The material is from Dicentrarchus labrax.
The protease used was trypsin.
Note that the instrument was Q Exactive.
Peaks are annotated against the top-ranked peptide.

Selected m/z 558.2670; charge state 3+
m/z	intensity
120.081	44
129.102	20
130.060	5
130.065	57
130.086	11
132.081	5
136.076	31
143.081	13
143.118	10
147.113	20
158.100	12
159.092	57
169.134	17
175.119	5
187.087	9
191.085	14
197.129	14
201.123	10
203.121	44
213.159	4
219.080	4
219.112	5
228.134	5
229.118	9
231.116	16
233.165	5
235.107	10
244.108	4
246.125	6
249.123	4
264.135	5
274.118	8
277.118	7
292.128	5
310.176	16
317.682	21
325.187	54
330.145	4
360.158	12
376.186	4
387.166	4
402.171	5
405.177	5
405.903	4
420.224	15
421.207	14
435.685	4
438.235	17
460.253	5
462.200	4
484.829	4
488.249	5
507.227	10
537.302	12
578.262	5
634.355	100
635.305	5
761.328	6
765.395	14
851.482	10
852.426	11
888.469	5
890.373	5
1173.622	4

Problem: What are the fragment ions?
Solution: {"147.113": "y1 +K", "310.176": "y2 +Y", "438.235": "y3 +Q", "537.302": "y4 +V", "634.355": "y5 +P", "317.682": "y5²⁺", "765.395": "y6 +M", "852.426": "y7 +S", "231.116": "b2 +MV", "360.158": "b3 +E", "507.227": "b4 +F", "578.262": "b5 +A", "129.102": "y1-H2O", "130.086": "y1-NH3", "420.224": "y3-H2O", "421.207": "y3-NH3", "203.121": "a2", "169.134": "int PV-CO", "191.085": "int SM-CO", "197.129": "int PV", "201.123": "int VE-CO", "219.080": "int SM", "219.112": "int FA", "228.134": "int VQ", "229.118": "int VE", "244.108": "int GW", "246.125": "int WS-CO", "249.123": "int EF-CO", "264.135": "int QY-CO", "274.118": "int WS", "277.118": "int EF", "292.128": "int QY", "325.187": "int PVQ", "376.186": "int VEF", "405.177": "int EFAG", "488.249": "int PVQY", "120.081": "imm F", "136.076": "imm Y", "159.092": "imm W"}

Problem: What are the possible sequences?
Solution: MVEFAGWSMPVQYK (confidence 99%)

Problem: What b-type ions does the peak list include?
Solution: b2, b3, b4 and b5.

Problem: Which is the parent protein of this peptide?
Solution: Aminomethyltransferase (amt, A0A8P4G6J8), residues 126 to 139.

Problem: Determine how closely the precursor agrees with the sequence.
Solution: Calculated m/z: 558.2669; error: +0.1 ppm.